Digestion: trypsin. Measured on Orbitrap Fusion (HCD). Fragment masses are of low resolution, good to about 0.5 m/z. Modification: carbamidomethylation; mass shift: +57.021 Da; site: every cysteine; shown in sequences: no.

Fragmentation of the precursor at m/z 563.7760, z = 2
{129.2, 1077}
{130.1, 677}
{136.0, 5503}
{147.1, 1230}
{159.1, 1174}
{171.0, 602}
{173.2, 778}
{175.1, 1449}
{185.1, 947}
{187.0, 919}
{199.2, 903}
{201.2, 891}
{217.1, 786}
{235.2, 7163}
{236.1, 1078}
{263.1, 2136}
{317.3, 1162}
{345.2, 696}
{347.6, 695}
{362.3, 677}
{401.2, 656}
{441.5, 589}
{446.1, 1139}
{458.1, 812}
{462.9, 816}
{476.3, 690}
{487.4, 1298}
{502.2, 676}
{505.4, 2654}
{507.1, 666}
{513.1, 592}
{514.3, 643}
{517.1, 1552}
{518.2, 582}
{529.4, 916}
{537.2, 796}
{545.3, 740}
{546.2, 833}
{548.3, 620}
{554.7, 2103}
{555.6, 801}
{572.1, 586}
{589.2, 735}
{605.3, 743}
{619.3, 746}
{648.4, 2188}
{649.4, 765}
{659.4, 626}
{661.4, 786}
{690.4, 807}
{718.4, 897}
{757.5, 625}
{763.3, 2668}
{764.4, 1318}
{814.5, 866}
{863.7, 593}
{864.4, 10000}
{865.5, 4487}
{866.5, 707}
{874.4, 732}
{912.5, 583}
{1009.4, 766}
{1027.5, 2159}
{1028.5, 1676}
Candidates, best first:
- VYTDMAEGLK	99%
Molecular formula: C49H79N11O17S
Error: -0.1 ppm
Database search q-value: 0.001
Interpreted peaks:
- 147.1: y(1)+
- 317.3: y(3)+
- 446.1: y(4)+
- 517.1: y(5)+
- 648.4: y(6)+
- 763.3: y(7)+
- 864.4: y(8)+
- 1027.5: y(9)+
- 514.3: y(9)++
- 263.1: b(2)+
- 129.2: y(1)-H2O+
- 1009.4: y(9)-H2O+
- 505.4: y(9)-H2O++
- 235.2: a(2)+
- 554.7: prec-H2O++
- 136.0: imm Y
- 518.2: y(5)+ 13C
- 649.4: y(6)+ 13C
- 764.4: y(7)+ 13C
- 865.5: y(8)+ 13C
- 1028.5: y(9)+ 13C